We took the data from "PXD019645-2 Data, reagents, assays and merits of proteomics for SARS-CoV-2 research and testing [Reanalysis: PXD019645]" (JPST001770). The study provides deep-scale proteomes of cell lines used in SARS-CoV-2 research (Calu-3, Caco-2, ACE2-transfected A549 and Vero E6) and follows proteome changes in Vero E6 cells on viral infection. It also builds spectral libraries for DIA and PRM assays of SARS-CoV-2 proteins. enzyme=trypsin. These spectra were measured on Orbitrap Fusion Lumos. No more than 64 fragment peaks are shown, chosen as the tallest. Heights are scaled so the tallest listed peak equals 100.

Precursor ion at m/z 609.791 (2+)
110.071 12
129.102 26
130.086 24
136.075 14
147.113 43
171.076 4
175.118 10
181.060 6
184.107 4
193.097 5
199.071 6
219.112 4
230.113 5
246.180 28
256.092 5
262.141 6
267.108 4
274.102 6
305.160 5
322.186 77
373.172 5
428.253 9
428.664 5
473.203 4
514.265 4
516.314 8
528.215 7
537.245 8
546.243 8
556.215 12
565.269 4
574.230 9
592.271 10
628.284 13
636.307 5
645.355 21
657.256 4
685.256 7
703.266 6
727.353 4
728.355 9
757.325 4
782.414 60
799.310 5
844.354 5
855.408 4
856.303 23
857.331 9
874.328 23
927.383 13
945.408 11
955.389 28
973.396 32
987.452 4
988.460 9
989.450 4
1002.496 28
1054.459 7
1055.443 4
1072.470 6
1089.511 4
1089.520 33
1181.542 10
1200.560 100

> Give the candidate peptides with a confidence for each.
1) ESGYHENGVVK (99%)

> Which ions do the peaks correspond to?
ion	m/z
y7	782.41
y1	147.11
y10	1089.52
b9	973.40
y2	246.18
b9-H2O	955.39
y9	1002.50
y1-H2O	129.10
y1-NH3	130.09
b8	874.33
y6	645.36
immonium Y	136.08
b5-H2O	556.22
immonium H	110.07
a9	945.41
b5	574.23
y5	516.31
b10-H2O	1054.46
b6-H2O	685.26
b2-H2O	199.07
b10	1072.47
b3	274.10
b6	703.27
b3-H2O	256.09
b8-H2O 2+	428.66
b10-NH3	1055.44
int HE	267.11